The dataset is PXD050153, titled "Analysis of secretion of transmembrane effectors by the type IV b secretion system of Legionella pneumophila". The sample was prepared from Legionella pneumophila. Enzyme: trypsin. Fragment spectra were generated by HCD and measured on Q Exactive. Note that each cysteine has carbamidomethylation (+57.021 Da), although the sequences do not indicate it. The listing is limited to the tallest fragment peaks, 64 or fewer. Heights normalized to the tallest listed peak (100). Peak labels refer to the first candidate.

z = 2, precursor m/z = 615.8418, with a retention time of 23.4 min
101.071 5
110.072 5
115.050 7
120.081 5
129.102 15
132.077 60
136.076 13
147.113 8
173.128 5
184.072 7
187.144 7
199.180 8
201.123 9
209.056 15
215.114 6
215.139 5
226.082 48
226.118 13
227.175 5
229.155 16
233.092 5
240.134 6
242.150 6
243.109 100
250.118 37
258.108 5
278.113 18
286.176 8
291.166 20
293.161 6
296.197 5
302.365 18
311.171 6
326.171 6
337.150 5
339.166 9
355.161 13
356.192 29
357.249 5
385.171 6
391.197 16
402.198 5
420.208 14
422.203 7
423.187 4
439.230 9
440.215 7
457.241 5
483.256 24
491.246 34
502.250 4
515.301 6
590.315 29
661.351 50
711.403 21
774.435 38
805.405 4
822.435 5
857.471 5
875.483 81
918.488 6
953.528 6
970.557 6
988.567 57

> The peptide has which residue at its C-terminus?
Lysine [K].

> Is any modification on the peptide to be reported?
No modifications to list.

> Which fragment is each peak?
y1: 147.113
y3: 291.166
y4: 420.208
y5: 491.246
y6: 590.315
y7: 661.351
y8: 774.435
y9: 875.483
y10: 988.567
b2: 243.109
b3: 356.192
b4: 457.241
y1-H2O: 129.102
y4-H2O: 402.198
y9-H2O: 857.471
y10-H2O: 970.557
b2-NH3: 226.082
b3-NH3: 339.166
b4-H2O: 439.230
b4-NH3: 440.215
a2: 215.114
internal LT-CO: 187.144
internal LT: 215.139
internal QL: 242.150
internal AEG: 258.108
internal TLA: 286.176
Q immonium: 101.071

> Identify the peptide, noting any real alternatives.
NQLTLAVAEGSK (0.90)

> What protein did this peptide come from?
Organic solvent tolerance-like N-terminal domain-containing protein (lpg0837, Q5ZX95), residues 76 to 87.